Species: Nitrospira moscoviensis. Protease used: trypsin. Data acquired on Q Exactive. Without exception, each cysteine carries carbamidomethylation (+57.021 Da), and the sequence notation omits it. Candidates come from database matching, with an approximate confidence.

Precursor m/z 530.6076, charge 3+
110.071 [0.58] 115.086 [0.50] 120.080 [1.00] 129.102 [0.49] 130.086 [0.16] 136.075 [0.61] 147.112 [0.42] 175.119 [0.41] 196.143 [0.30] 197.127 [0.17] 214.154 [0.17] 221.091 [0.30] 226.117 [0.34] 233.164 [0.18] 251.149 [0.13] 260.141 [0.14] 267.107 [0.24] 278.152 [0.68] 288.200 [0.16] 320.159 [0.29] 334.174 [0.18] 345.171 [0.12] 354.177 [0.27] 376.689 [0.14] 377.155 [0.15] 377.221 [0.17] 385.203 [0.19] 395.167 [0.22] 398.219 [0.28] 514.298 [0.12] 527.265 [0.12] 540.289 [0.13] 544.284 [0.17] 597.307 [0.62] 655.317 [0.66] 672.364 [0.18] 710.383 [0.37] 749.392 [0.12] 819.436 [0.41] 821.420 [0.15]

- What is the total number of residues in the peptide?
  Residue count: 13.

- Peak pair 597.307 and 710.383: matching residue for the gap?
  That is a gap of 113.076, so it matches leucine or isoleucine (L/I) (residue mass 113.084).

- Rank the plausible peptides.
  - FLHEQPQLGYVMK (prob. 99%)

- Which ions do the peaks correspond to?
  immonium H 110.071
immonium F 120.080
y1-H2O 129.102
y1-NH3 130.086
immonium Y 136.075
y1 147.112
int. GY 221.091
int. QP 226.117
a2 233.164
int. LH 251.149
y2-H2O 260.141
int. HE 267.107
y2 278.152
int. GYV 320.159
int. LGY 334.174
int. QPQ 354.177
b6 2+ 376.689
int. HEQ-H2O 377.155
y3 377.221
int. HEQ 395.167
b3 398.219
b4 527.265
y4 540.289
y5 597.307
b5 655.317
y6 710.383
y7-NH3 821.420

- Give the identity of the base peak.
  The peak at m/z 120.080 belongs to immonium F, i.e. the immonium ion of phenylalanine.

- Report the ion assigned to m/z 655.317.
  The peak at m/z 655.317 belongs to b5, i.e. the first 5 residues (FLHEQ), charge 1+.

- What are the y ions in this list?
  y1, y2, y3, y4, y5 and y6.

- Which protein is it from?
  Glycosyltransferase 2-like domain-containing protein (NITMOv2_3506, A0A0K2GG16), residues 112 to 124.